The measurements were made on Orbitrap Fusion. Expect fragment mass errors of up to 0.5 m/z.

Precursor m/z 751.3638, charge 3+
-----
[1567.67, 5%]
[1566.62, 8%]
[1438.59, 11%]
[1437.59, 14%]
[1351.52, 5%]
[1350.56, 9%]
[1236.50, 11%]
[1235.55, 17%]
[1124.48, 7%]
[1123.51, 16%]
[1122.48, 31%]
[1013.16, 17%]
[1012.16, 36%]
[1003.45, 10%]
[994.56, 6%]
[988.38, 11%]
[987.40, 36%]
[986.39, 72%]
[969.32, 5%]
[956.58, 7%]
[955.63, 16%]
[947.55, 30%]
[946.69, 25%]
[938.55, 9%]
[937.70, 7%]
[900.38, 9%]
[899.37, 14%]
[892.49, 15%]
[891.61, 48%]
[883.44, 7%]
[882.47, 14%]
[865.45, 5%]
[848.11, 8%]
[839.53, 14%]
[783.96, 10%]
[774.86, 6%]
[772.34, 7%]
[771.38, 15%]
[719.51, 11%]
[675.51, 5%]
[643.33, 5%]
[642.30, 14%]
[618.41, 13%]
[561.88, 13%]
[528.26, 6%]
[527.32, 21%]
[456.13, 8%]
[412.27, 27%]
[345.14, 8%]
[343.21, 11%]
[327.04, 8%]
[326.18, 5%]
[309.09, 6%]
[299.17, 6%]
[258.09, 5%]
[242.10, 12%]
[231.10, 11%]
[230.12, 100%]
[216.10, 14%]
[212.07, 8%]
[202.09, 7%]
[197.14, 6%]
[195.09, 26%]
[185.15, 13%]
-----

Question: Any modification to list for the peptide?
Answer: Yes, it bears a heavy SILAC label on K11 and a heavy SILAC label on R19.

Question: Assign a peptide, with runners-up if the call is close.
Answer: TQIQSQESDLK[+8.0142]SQEDDLNR[+10.0083] (prob. 0.99)

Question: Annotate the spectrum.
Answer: 185.15 [y1], 202.09 [a2], 212.07 [b2-H2O], 230.12 [b2], 299.17 [y2], 326.18 [b3-NH3], 343.21 [b3], 412.27 [y3], 527.32 [y4], 528.26 [y4 isotope], 561.88 [y9(2+)], 618.41 [y10(2+)], 642.30 [y5], 643.33 [y5 isotope], 719.51 [y12(2+)], 771.38 [y6], 772.34 [y6 isotope], 774.86 [y13-H2O(2+)], 783.96 [y13(2+)], 848.11 [y14(2+)], 882.47 [y15-H2O(2+) or y7-NH3], 891.61 [y15(2+)], 899.37 [y7], 900.38 [y7 isotope], 955.63 [y16(2+)], 969.32 [y8-NH3], 986.39 [y8], 987.40 [y8 isotope], 1003.45 [y17-NH3(2+) or y17-H2O(2+)], 1012.16 [y17(2+)], 1122.48 [y9], 1123.51 [y9 isotope], 1235.55 [y10], 1236.50 [y10 isotope], 1350.56 [y11], 1351.52 [y11 isotope], 1437.59 [y12], 1438.59 [y12 isotope], 1566.62 [y13], 1567.67 [y13 isotope]

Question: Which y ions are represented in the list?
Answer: y1, y2, y3, y4, y5, y6, y7, y8, y9, y10, y11, y12, y13, y14, y15, y16 and y17.

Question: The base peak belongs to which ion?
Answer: Assignment for m/z 230.12: b2, i.e. the first 2 residues (TQ), charge 1+.

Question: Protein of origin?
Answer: Epidermal growth factor receptor substrate 15-like 1 (EPS15L1, Q9UBC2), residues 482 to 500.